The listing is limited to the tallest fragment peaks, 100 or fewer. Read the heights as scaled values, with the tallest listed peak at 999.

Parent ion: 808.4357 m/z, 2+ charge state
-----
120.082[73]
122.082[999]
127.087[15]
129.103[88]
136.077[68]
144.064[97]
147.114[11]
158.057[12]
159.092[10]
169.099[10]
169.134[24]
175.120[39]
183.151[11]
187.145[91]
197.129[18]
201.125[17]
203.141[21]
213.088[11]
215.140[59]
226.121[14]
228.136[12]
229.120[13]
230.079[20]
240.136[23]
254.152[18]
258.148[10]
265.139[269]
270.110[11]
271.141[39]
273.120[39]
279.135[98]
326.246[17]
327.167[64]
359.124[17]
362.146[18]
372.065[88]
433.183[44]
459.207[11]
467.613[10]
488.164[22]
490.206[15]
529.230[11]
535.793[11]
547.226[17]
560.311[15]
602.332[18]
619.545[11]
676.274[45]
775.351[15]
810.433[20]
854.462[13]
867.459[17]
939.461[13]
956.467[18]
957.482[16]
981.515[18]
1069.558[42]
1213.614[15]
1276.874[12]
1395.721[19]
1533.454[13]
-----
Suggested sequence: NDEELNKLLSGVTIA (90%)
Calculated mass: 1614.8465 Da
Intensity explained: 6%
Bond coverage: 7 of 14
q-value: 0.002
Neutral mass: 1614.857 Da
Peptide ends: one end was not made by the enzyme
Order not fixed by the main ion series: N1-D2, L5-L8, S10-G11, V12-T13, I14-A15
Fragment matches:
| m/z | ion |
|---|---|
| 203.141 | y2 |
| 230.079 | b2 |
| 359.124 | b3 |
| 488.164 | b4 |
| 956.467 | b8 |
| 1069.558 | b9 |
| 1213.614 | b11 |
| 1395.721 | b13-H2O |

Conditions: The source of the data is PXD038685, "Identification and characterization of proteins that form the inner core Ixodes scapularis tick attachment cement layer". Species in the dataset: Ixodes scapularis and Oryctolagus cuniculus. Recorded for this sample: extract: urea protein extract, trypsin digest. Digested with trypsin. Instrument of acquisition: Q Exactive HF.